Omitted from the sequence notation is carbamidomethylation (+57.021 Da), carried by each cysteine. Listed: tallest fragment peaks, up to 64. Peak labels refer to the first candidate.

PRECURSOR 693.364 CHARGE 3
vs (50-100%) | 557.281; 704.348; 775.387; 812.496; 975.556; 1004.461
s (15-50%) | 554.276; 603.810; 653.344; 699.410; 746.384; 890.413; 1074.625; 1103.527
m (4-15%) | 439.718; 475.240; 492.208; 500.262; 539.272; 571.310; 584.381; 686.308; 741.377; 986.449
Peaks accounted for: 492.208 is int YVND | 500.262 is y4+ | 539.272 is y5-H2O+ | 557.281 is y5+ | 584.381 is b6+ | 699.410 is b7+ | 704.348 is y6+ | 775.387 is y7+ | 812.496 is b8+ | 890.413 is y8+ | 975.556 is b9+ | 986.449 is y9-H2O+ | 1004.461 is y9+ | 1074.625 is b10+ | 1103.527 is y10+
Best candidate: KLASLADLYVNDAFGTAH[Oxidation]R
Confidence: 70%
Neutral mass: 2077.070 Da

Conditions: The sample is from Arabidopsis thaliana. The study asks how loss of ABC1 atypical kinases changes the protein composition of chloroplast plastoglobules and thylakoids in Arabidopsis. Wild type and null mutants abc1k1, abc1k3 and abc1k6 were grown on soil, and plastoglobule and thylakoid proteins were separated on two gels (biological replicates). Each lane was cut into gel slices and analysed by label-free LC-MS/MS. The sample: strain: Col-0; time: 2.5 weeks growth; medium: soil, 16 hour photoperiod. Peptides were generated by digestion with trypsin. Spectra were acquired on Q Exactive.